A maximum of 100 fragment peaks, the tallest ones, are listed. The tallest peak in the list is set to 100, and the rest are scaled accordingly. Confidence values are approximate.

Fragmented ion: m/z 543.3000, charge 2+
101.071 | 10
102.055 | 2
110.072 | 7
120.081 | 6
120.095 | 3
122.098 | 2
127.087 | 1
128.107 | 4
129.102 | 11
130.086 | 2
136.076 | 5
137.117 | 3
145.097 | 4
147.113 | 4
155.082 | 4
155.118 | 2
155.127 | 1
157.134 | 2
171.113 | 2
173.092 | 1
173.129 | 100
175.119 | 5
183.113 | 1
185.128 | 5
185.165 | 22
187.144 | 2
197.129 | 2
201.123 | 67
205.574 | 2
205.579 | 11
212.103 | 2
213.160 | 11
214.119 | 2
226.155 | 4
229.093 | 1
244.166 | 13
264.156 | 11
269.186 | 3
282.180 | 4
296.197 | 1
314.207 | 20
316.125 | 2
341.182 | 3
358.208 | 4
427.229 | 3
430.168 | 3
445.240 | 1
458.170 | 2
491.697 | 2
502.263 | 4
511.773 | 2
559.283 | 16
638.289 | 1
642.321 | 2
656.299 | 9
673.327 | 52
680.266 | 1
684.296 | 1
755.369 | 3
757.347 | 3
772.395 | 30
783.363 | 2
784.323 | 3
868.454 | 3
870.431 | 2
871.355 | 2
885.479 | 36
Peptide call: TVLVNGGSNPK
Confidence: 0.99
Modifications: none | Molecular formula: C46H80N14O16 | Theoretical neutral mass: 1084.5877 Da | Explained intensity: 77% | Bond coverage: 9 of 10 | Organism: Homo sapiens | Observed mass: 1084.585 Da | Order taken from the database: T1-V2
Assigned peaks: 129.102 -> y1-H2O, 130.086 -> y1-NH3, 147.113 -> y1, 173.129 -> a2, 183.113 -> b2-H2O, 185.165 -> VL-CO internal, 201.123 -> b2, 212.103 -> NP internal, 213.160 -> VL internal, 214.119 -> VN internal, 226.155 -> y2-H2O, 229.093 -> NGG internal, 244.166 -> y2, 296.197 -> b3-H2O, 314.207 -> b3, 316.125 -> NGGS internal, 341.182 -> y3-NH3, 358.208 -> y3, 427.229 -> y4-H2O, 445.240 -> y4, 502.263 -> y5, 559.283 -> y6, 656.299 -> y7-NH3, 673.327 -> y7, 755.369 -> y8-NH3, 772.395 -> y8, 868.454 -> y9-NH3, 885.479 -> y9

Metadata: Taxon: Homo sapiens. Frag. method: HCD.